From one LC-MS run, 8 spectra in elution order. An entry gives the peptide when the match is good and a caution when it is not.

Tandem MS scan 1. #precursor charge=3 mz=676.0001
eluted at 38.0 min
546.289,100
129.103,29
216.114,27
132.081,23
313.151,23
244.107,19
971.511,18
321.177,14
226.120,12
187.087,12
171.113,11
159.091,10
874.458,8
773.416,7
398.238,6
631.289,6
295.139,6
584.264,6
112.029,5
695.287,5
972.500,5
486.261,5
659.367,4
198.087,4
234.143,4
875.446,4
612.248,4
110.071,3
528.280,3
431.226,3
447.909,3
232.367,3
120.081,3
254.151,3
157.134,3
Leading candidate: GWNNM(ox)HVTVPTNIPQSSK
Estimated confidence: good
Formula: C87H136N26O28S
Theoretical neutral mass: 2024.9738 Da
Mass error: +2.3 ppm
Labelled peaks:
immonium H: 110.071
y1-H2O: 129.103
immonium W: 159.091
a2: 216.114
internal PQ: 226.120
y2: 234.143
b2: 244.107
internal PTN-H2O: 295.139
internal PTN: 313.151
y3: 321.177
y4-H2O: 431.226
y9^2: 486.261
y5-H2O: 528.280
y5: 546.289
y6: 659.367
y7: 773.416
y8: 874.458
y9: 971.511

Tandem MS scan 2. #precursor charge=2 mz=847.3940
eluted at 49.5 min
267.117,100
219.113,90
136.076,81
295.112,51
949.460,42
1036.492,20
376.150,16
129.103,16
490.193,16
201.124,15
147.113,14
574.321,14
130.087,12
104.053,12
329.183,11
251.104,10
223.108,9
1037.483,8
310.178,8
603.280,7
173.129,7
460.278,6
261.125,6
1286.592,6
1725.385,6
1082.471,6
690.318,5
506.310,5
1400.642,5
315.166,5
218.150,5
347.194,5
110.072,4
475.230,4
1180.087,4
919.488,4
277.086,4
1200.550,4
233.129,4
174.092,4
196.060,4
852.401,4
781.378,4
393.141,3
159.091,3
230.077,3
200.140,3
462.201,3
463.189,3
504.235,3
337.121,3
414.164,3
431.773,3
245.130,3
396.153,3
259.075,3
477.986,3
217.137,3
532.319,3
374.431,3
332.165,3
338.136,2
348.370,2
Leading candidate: YMLSYSPYDNIEAK
Estimated confidence: firm
Formula: C77H112N16O25S
Theoretical neutral mass: 1692.7705 Da
Mass error: +1.7 ppm
Labelled peaks:
immonium M: 104.053
y1-H2O: 129.103
y1-NH3: 130.087
immonium Y: 136.076
y1: 147.113
y2-H2O: 200.140
y2-NH3: 201.124
internal ML-CO: 217.137
y2: 218.150
internal SY-CO: 223.108
internal DN: 230.077
internal PY-CO: 233.129
internal ML: 245.130
internal SY: 251.104
internal PY: 261.125
a2: 267.117
b2: 295.112
y3-H2O: 329.183
internal MLS: 332.165
internal SYS: 338.136
y3: 347.194
internal PYD: 376.150
internal YDN: 393.141
y4: 460.278
y8^2: 475.230
internal PYDN: 490.193
y5: 574.321
internal PYDNI: 603.280
y7: 852.401
y8: 949.460
y9: 1036.492
y11: 1286.592

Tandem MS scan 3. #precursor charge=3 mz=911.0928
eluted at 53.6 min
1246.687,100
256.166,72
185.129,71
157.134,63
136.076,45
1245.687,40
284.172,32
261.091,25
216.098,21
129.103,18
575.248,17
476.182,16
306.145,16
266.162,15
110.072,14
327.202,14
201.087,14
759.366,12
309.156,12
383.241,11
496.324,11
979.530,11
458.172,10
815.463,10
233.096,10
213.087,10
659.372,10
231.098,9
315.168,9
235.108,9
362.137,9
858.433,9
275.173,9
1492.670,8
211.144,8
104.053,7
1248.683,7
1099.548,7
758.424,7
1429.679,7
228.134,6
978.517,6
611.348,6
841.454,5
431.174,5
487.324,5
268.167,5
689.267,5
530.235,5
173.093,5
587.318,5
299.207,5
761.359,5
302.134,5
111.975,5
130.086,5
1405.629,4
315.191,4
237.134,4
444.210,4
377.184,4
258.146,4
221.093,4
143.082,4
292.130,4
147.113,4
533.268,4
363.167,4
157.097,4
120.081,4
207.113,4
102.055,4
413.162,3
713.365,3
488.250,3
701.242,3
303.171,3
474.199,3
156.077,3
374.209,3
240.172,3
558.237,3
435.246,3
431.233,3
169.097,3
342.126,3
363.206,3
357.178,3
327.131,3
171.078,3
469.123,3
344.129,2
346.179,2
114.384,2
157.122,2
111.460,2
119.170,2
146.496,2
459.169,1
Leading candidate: ALAAYGVAETEYSNEEQM(ox)FDLVHK
Estimated confidence: good
Formula: C120H179N29O42S
Theoretical neutral mass: 2730.2483 Da
Mass error: +3.0 ppm
Labelled peaks:
immonium E: 102.055
immonium M: 104.053
immonium H: 110.072
immonium F: 120.081
y1-H2O: 129.103
y1-NH3: 130.086
immonium Y: 136.076
y1: 147.113
a2: 157.134
b2: 185.129
internal GVA: 228.134
b3: 256.166
y2-H2O: 266.162
y2: 284.172
internal AYG: 292.130
a4: 299.207
internal AET: 302.134
internal AAY: 306.145
b4: 327.202
internal GVAE: 357.178
internal AAYG: 363.167
y3: 383.241
internal AETE: 431.174
y4: 496.324
y5: 611.348
y6: 758.424
y7-CH4SO: 841.454
y11: 1405.629
y12: 1492.670
Likely also present: METNVPGIYGVGDVIQK/2 at m/z 910.47, with b2 261.091, y2 275.173, b3 362.137, b4 476.182, y4 487.324, b5 575.248, y6 659.372, y8 815.463, y12 1245.687

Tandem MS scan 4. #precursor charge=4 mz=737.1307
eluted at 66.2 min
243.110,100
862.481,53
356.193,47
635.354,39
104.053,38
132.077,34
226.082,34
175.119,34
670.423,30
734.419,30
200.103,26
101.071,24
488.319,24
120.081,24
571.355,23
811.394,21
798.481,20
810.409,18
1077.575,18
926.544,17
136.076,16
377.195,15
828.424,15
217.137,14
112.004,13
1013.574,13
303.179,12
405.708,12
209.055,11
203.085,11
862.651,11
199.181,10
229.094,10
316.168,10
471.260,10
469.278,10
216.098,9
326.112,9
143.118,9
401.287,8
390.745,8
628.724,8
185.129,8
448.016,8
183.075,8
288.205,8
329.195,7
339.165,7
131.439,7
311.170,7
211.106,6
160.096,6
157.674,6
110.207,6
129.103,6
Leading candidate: NQILSNTGIAMLAQANNNSQQVM(ox)SLLR
Estimated confidence: good
Formula: C121H209N39O42S2
Theoretical neutral mass: 2944.4859 Da
Mass error: +2.7 ppm
Labelled peaks:
immonium Q: 101.071
immonium M: 104.053
y1: 175.119
internal IA: 185.129
internal AQ: 200.103
internal AM: 203.085
internal NT: 216.098
b2-NH3: 226.082
internal NN: 229.094
b2: 243.110
y2: 288.205
internal IAM: 316.168
b3-NH3: 339.165
b3: 356.193
y3: 401.287
b4: 469.278
y4: 488.319
y5-CH4SO: 571.355
y5: 635.354
y6-CH4SO: 670.423
y6: 734.419
y7-CH4SO: 798.481
b8-H2O: 810.409
b8-NH3: 811.394
b8: 828.424
y7: 862.481
y8-CH4SO: 926.544
y9-CH4SO: 1013.574
y9: 1077.575

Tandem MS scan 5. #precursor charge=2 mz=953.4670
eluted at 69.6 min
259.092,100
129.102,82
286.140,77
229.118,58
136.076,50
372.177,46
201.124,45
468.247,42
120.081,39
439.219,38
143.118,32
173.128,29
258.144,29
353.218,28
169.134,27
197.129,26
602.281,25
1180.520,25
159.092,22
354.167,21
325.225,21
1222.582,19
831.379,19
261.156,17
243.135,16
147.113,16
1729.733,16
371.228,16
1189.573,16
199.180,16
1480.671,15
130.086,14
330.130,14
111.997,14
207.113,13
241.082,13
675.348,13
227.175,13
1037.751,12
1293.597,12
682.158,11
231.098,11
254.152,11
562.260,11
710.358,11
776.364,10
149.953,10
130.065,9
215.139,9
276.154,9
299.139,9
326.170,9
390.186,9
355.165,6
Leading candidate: EELIAQAEEAFLWDNK
Estimated confidence: good
Formula: C86H128N20O29
Theoretical neutral mass: 1904.9156 Da
Mass error: +2.0 ppm
Labelled peaks:
immonium F: 120.081
y1-H2O: 129.102
y1-NH3: 130.086
y1: 147.113
immonium W: 159.092
a2: 231.098
b2-H2O: 241.082
b2: 259.092
y2: 261.156
internal AEE: 330.130
b3-H2O: 354.167
b3: 372.177
y4: 562.260
y5: 675.348
y10: 1222.582
Likely also present: LDGITVIEPVKSEWIDSFSAAYYEK/3 at m/z 954.15, with b2 229.118, y2 276.154, b3 286.140, y3 439.219, y4 602.281, y10 1180.520, y11 1293.597

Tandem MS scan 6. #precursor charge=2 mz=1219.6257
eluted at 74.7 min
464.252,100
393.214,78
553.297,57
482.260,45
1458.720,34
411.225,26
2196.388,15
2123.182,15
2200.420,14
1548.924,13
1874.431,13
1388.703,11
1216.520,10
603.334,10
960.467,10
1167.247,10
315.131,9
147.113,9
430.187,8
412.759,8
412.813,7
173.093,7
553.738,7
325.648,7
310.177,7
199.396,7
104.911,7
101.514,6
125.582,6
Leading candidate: (pyro)-QVVTAAADGAIAGIWAGHYIDDIK
Estimated confidence: good
Formula: C111H168N28O34
Theoretical neutral mass: 2437.2278 Da
Mass error: +3.7 ppm
Labelled peaks:
y1: 147.113
internal TA: 173.093
b3: 310.177
internal AADG: 315.131
b4-H2O: 393.214
b4: 411.225
b5-H2O: 464.252
b5: 482.260
b6: 553.297
y5: 603.334
y8: 960.467
y13: 1458.720

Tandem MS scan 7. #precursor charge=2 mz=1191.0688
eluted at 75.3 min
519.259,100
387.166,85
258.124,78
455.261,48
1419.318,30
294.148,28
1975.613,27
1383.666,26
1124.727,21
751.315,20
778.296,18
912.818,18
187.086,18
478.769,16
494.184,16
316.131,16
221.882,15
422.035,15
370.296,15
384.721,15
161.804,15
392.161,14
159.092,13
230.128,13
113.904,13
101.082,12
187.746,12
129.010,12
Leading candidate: AWEILAEDAPMYIMDIPQM(ox)K
Estimated confidence: tentative
Labelled peaks:
immonium W: 159.092
a2: 230.128
b2: 258.124
y2: 294.148
internal WE: 316.131
b3: 387.166
internal PMY: 392.161
y4-CH4SO: 455.261
y4: 519.259
internal PMYIMD: 751.315

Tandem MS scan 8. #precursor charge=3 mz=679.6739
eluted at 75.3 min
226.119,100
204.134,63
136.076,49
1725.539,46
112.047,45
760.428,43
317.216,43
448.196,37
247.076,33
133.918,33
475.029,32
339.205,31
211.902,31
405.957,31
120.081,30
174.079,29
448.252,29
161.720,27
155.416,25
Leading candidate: MDAYTPQLLDEGLAAMIGK
Estimated confidence: good
Formula: C89H145N21O29S2
Theoretical neutral mass: 2035.9958 Da
Mass error: +2.0 ppm
Labelled peaks:
immonium Y: 136.076
y2: 204.134
b2: 247.076
y3: 317.216
y4: 448.252
y8: 760.428

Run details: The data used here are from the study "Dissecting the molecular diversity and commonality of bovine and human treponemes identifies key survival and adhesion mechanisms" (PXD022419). Conditions of this sample: organism: Treponema pedis; material: cell pellet. Enzymatic digestion was performed using trypsin. Tandem mass spectra were obtained on Q Exactive.